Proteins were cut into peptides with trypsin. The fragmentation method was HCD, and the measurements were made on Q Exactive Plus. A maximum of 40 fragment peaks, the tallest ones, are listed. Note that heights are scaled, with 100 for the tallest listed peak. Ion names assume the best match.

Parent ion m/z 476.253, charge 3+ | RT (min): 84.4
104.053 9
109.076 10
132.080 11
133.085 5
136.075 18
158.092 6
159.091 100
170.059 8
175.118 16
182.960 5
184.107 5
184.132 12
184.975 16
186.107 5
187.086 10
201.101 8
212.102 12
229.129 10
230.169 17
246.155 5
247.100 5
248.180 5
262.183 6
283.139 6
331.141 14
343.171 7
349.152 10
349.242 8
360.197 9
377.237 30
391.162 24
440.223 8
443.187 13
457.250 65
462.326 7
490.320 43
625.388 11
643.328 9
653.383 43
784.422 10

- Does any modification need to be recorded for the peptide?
  Yes, this peptide carries a TMT 6/10/11-plex tag on the N-terminus.

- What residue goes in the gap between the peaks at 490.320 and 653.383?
  Peak-to-peak difference 163.063; matches tyrosine (Y), residue mass 163.063.

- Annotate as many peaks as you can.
  175.118 y1 +R, 246.155 y2 +A, 360.197 y3 +N, 457.250 y4 +P, 229.129 y4++, 643.328 y5 +W, 377.237 b1 +[TMT6plex]-F, 490.320 b2 +L, 653.383 b3 +Y, 784.422 b4 +M, 158.092 y1-NH3, 343.171 y3-NH3, 440.223 y4-NH3, 349.242 a1, 462.326 a2, 625.388 a3, 184.107 internal PN-CO, 212.102 internal PN, 283.139 internal PNA, 104.053 imm. M, 136.075 imm. Y, 159.091 imm. W, 230.169 tag ion

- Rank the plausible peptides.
  #1 [TMT6plex]-FLYMWPNAR, probability 0.99